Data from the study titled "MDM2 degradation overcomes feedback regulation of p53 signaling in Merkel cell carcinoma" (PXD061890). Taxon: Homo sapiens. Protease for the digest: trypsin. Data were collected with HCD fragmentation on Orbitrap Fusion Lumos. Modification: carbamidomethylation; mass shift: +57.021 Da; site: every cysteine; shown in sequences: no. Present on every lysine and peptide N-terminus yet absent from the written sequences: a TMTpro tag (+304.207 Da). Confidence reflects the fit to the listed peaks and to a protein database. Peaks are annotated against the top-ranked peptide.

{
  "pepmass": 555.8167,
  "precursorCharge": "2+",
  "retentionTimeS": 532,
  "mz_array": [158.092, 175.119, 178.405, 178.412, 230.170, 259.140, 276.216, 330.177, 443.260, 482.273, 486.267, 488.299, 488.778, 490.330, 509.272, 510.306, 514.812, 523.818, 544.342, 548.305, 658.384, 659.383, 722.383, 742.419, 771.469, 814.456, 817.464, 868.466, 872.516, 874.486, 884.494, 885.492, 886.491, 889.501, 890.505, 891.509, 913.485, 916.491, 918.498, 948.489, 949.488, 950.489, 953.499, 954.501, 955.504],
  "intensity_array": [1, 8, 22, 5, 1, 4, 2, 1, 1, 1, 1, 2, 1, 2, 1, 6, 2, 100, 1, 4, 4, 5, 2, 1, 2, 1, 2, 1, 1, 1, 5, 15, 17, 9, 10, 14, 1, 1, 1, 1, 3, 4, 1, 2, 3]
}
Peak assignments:
mz,ion
523.818,parent-64^2+
175.119,y(1)
659.383,y(6)
658.384,b(4)-64
259.140,y(2)-17
722.383,b(4)
817.464,b(5)-18
771.469,b(5)-64
158.092,y(1)-17
544.342,b(3)-64
872.516,b(6)-64
486.267,y(4)-17
509.272,b(2)
918.498,b(6)-18
Top hit: M(ox)GVNLTR
Confidence: highly likely, 90%
Monoisotopic mass: 1109.6188 Da | Precursor mass error: +0.1 ppm | Explained intensity: 48% | Bonds covered: 4 of 6